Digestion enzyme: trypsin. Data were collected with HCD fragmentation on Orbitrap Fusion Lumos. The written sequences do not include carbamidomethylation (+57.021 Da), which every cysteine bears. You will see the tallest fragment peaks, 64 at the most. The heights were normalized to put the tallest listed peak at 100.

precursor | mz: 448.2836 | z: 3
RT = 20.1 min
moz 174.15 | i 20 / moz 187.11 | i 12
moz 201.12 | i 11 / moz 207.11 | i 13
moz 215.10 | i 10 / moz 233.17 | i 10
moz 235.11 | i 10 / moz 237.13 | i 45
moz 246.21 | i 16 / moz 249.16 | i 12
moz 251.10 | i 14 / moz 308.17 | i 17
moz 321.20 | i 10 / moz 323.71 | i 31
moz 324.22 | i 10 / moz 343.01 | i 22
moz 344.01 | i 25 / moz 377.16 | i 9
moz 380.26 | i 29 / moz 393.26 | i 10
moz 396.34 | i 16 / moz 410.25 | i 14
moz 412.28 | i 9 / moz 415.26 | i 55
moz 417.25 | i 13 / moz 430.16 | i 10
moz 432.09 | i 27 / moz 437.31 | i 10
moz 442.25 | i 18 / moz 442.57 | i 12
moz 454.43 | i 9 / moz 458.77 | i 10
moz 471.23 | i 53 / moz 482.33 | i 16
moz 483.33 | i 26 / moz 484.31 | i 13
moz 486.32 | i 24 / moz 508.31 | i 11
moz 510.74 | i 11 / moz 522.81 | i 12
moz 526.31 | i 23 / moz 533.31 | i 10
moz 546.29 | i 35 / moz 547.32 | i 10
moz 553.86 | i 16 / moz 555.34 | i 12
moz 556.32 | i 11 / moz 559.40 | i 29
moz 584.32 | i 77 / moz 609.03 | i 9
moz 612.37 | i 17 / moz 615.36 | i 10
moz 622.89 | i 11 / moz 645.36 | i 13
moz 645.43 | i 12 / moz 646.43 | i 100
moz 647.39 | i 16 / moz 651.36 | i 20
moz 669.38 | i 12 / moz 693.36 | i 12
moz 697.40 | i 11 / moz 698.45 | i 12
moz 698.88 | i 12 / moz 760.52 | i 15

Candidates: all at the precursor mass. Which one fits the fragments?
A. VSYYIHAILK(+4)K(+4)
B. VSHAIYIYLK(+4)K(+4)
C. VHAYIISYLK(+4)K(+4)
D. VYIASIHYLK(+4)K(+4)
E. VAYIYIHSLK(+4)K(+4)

Pick C, VHAYIISYLK(+4)K(+4). Matching the b and y ions to the spectrum gives 2 for A, 3 for B, 10 for C, 3 for D and 1 for E.

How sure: almost certain, 99%
Peak identities: 237.13 b2, 308.17 b3, 380.26 y6(2+), 396.34 y3, 415.26 y10(3+), 471.23 b4, 553.86 y9(2+), 556.32 a5, 559.40 y4, 584.32 b5, 646.43 y5, 697.40 b6